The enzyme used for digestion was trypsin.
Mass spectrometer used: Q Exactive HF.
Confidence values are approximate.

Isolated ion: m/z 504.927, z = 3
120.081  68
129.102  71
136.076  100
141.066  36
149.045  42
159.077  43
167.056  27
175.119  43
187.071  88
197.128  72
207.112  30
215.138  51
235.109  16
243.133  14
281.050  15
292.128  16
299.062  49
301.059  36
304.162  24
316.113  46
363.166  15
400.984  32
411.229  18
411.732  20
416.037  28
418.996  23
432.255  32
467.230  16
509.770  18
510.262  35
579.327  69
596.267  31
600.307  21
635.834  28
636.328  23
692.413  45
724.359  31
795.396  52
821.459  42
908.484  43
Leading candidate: ELAYQIAKEYER
Match confidence: 99%
Mods: none
Calculated monoisotopic mass: 1511.7620 Da
Intensity explained: 35%
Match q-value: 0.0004
Annotation:
  175.119 y1
  304.162 y2
  467.230 y3
  596.267 y4
  724.359 y5
  795.396 y6
  908.484 y7
  600.307 y9 2+
  635.834 y10 2+
  243.133 b2
  509.770 y8-H2O 2+
  510.262 y8-NH3 2+
  215.138 a2
  363.166 int(AYQ)
  136.076 Y immonium